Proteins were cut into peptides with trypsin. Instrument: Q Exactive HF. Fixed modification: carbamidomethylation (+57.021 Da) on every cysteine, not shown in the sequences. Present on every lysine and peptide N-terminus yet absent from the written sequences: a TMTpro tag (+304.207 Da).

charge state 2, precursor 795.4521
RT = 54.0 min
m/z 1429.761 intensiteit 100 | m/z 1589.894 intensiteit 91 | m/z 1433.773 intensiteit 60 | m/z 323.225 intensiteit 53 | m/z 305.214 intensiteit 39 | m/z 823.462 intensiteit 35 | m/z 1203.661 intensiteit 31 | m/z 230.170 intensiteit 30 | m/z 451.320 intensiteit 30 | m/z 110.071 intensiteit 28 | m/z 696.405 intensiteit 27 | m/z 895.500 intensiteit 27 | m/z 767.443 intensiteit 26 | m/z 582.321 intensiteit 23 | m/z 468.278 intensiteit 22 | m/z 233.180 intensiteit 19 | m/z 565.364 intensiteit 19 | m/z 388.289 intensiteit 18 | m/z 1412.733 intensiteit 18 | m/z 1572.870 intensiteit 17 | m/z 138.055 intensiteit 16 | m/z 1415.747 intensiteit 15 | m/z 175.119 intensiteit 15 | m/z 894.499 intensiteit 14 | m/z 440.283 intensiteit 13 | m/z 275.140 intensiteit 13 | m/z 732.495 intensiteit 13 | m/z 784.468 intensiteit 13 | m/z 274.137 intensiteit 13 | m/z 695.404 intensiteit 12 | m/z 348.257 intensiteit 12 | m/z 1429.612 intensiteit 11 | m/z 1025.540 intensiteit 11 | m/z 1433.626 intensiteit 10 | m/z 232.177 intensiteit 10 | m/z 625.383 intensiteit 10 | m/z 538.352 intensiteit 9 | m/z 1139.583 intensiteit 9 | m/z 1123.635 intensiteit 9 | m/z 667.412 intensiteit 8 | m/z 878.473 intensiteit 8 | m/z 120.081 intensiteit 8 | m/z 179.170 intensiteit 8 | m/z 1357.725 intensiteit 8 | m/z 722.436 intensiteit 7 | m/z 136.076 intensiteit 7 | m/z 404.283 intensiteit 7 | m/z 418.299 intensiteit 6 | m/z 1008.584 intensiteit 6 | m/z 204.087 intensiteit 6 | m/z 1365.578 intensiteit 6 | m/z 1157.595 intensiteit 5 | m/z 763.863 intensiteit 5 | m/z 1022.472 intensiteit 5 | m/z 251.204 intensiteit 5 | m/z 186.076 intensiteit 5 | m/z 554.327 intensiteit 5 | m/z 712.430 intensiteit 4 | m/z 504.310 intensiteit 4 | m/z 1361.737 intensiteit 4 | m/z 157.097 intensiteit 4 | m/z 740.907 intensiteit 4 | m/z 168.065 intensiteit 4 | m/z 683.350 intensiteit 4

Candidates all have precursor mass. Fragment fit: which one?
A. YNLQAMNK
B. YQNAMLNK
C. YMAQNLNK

Answer: A
Number of matched b and y ions: 13 for A, 5 for B and 5 for C.

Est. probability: 99%
Annotated peaks: [(136.076, "imm. Y"), (305.214, "whole tag"), (440.283, "a1"), (451.320, "y1"), (468.278, "b1"), (554.327, "a2"), (565.364, "y2"), (582.321, "b2"), (667.412, "a3"), (695.404, "b3"), (696.405, "y3"), (767.443, "y4"), (823.462, "b4"), (878.473, "y5-NH3"), (894.499, "b5"), (895.500, "y5"), (1008.584, "y6"), (1025.540, "b6"), (1139.583, "b7"), (1589.894, "parent")]